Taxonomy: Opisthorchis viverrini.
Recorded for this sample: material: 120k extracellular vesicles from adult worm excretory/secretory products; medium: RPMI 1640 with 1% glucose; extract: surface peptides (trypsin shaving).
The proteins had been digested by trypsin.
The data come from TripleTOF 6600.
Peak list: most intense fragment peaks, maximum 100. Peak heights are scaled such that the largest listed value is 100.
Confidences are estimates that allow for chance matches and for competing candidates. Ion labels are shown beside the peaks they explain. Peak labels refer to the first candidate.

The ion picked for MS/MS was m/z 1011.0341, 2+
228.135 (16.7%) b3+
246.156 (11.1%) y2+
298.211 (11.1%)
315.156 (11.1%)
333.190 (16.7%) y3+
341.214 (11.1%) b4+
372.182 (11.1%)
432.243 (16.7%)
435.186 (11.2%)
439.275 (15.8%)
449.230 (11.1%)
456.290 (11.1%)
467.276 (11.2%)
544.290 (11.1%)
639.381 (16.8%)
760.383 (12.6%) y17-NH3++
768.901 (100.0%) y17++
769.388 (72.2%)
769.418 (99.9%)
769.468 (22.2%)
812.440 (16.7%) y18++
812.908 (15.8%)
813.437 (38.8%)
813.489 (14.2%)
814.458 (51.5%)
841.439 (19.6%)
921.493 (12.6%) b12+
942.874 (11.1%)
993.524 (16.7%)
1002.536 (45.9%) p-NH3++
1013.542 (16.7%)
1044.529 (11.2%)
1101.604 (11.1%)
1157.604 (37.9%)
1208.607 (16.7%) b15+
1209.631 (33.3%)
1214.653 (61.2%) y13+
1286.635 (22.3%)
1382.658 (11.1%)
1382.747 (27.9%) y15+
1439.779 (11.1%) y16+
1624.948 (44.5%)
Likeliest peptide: GGLLGSPGPAGGSTVPNAVVSAR
Certainty: 0.99
Next best: none close
Calculated monoisotopic mass: 2020.0702 Da
Taxon: Opisthorchis viverrini
Precursor neutral mass: 2020.054 Da
Order not fixed by the main ion series: G1-L3, P9-A10, S13-V15, P16-V20, A22-R23